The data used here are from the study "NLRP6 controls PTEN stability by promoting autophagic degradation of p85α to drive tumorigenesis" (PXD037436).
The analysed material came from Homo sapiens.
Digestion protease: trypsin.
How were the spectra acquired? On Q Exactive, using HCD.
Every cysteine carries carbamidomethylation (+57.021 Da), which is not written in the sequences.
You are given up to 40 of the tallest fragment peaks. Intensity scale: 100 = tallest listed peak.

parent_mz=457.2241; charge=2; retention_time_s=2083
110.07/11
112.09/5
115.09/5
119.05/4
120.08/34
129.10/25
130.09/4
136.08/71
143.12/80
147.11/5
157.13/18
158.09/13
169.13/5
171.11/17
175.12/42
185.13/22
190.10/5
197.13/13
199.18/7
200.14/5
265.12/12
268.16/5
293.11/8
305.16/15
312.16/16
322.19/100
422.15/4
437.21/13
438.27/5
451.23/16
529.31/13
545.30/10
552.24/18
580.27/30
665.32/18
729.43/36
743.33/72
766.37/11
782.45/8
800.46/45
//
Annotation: y1 = 175.12, y2 = 322.19, y3 = 451.23, y4 = 580.27, y5 = 743.33, b2 = 171.11, y1-NH3 = 158.09, y2-NH3 = 305.16, a2 = 143.12, internal YE-CO = 265.12, internal YE = 293.11, internal YEE = 422.15, R-NH3 immonium = 112.09, F immonium = 120.08, Y immonium = 136.08
Proposed peptide: AVYEEFR
Probability: 0.99
Modifications: none | Formula: C42H60N10O13 | Precursor error: -0.5 ppm | Share of listed intensity explained: 61% | Neutral mass: 912.434 Da | Residues whose order the peaks leave open: A1-V2